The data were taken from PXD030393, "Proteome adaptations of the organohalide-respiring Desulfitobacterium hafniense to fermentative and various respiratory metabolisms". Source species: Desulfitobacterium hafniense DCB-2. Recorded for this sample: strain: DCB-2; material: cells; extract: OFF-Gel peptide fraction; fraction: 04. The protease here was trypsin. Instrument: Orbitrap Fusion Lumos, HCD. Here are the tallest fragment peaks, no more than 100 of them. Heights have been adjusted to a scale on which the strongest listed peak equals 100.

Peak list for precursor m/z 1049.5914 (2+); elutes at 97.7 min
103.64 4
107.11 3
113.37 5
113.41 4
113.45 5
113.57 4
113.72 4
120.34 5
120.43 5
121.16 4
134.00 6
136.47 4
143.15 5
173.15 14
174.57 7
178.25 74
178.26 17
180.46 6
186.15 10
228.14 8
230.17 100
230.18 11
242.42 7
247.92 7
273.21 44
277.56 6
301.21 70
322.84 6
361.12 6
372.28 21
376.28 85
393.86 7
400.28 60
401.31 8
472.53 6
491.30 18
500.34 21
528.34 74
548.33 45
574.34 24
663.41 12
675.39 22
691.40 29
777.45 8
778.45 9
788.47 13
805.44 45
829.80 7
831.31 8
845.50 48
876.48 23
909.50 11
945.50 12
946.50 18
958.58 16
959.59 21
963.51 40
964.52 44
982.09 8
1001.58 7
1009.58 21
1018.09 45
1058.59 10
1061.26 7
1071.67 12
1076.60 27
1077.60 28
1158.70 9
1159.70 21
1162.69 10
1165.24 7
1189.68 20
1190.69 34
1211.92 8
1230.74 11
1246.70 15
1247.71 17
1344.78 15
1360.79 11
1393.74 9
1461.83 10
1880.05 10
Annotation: 376.28 y1, 491.30 y2, 909.50 y6, 301.21 b1, 400.28 b2, 528.34 b3, 691.40 b4, 805.44 b5, 876.48 b6, 963.51 b7, 1076.60 b8, 1189.68 b9, 1246.70 b10, 574.34 y3-CH4SO, 675.39 y4-CH4SO, 788.47 y5-CH4SO, 845.50 y6-CH4SO, 958.58 y7-CH4SO, 1071.67 y8-CH4SO, 1158.70 y9-CH4SO, 945.50 b7-H2O, 1058.59 b8-H2O, 273.21 a1, 372.28 a2, 500.34 a3, 663.41 a4, 777.45 a5, 228.14 VQ internal, 230.17 whole tag, 964.52 b7+i, 1077.60 b8+i, 1247.71 b10+i
Candidate: (tmt)-AVQYNASLIGLTM(ox)DK(tmt)
Match probability: 99%
PTMs: a TMT 6/10/11-plex tag on the N-terminus, oxidation on M13 and a TMT 6/10/11-plex tag on K15
Chemical formula: C87[13C]8H158N20[15N]2O28S
Calculated mass: 2097.1546 Da
Taxon: Desulfitobacterium hafniense
Termini: one end was not made by the enzyme
Residues the ladder does not order: L11-M13